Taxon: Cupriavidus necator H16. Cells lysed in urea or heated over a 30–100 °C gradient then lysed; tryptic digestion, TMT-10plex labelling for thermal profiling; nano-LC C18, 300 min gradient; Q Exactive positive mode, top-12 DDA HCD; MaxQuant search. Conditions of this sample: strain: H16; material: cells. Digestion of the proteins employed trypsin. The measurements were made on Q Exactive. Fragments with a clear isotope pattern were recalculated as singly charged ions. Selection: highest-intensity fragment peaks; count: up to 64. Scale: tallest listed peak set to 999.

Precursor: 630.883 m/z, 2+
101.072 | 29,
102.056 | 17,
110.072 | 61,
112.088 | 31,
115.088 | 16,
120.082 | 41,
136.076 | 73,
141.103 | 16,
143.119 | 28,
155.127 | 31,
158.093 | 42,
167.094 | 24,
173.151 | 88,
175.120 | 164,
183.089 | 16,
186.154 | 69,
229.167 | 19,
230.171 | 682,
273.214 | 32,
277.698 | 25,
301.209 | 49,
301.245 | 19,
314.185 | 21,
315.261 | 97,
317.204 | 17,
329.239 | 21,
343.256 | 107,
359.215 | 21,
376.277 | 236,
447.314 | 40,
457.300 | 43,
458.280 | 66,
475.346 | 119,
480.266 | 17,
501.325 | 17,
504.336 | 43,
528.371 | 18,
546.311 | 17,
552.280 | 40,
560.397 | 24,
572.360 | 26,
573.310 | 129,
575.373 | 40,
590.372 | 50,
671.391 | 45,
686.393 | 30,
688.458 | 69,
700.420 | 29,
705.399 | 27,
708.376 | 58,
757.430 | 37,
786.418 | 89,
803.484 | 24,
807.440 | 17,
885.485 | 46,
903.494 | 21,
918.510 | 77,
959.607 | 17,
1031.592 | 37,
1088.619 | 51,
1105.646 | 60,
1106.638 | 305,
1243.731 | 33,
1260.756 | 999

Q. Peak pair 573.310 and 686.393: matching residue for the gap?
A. A residue mass of 113.084, that of leucine or isoleucine (L/I), matches the observed gap of 113.083.

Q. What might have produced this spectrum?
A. (tmt)-IDDLAQK(tmt)
Confidence: 0.99

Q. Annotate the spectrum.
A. {"1260.756": "p", "230.171": "cleaved tag", "376.277": "y1", "573.310": "b3", "343.256": "b1", "315.261": "a1", "918.510": "y6", "688.458": "y4", "458.280": "b2", "885.485": "b6", "504.336": "y2", "575.373": "y3", "757.430": "b5", "686.393": "b4", "101.072": "Q immonium", "803.484": "y5"}

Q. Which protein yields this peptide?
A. 2-hydroxychromene-2-carboxylate isomerase (H16_A0173, Q0KF96), residues 23 to 29.